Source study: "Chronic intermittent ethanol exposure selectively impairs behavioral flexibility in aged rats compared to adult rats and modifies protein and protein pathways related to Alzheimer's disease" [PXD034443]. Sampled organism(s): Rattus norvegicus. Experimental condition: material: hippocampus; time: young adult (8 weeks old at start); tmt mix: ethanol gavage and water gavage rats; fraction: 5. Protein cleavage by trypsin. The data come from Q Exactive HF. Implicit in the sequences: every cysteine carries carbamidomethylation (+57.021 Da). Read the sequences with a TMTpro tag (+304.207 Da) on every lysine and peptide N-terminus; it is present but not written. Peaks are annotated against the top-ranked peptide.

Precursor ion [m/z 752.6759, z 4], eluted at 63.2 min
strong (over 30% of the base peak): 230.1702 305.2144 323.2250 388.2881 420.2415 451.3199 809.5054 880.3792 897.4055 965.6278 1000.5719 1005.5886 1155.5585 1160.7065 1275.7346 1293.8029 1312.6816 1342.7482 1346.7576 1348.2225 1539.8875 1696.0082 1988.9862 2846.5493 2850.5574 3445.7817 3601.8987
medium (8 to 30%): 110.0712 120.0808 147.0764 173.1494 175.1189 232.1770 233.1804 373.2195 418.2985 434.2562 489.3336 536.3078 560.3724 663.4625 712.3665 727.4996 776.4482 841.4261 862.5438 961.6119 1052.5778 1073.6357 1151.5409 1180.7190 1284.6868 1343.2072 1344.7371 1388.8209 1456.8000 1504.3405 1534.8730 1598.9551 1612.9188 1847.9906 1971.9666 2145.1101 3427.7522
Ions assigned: {"y8+": 1160.7065, "y13+": 1696.0082, "intact tag": 305.2144, "b6+": 1312.6816, "b1+": 420.2415, "b5+": 880.3792, "y9+": 1275.7346, "y12+": 1598.9551, "y1+": 175.1189, "a6+": 1284.6868, "y5+": 862.5438, "y3+": 373.2195, "parent++": 1504.3405, "y6+": 961.6119, "b11+": 1847.9906, "internal PPLLD": 536.3078, "y10+": 1388.8209}
Peptide matches:
1. DCGNEKPPLLDAQVGKPTR	99%
Modified residues: only the fixed ones | Chemical formula: C112[13C]21H222N30[15N]6O39S | Calculated monoisotopic mass: 3006.6742 Da | Cleavages seen: 11 of 18 | From protein: Protein Shroom2 (Shroom2, Q7TP36) | Species: Rattus norvegicus | Observed mass: 3006.674 Da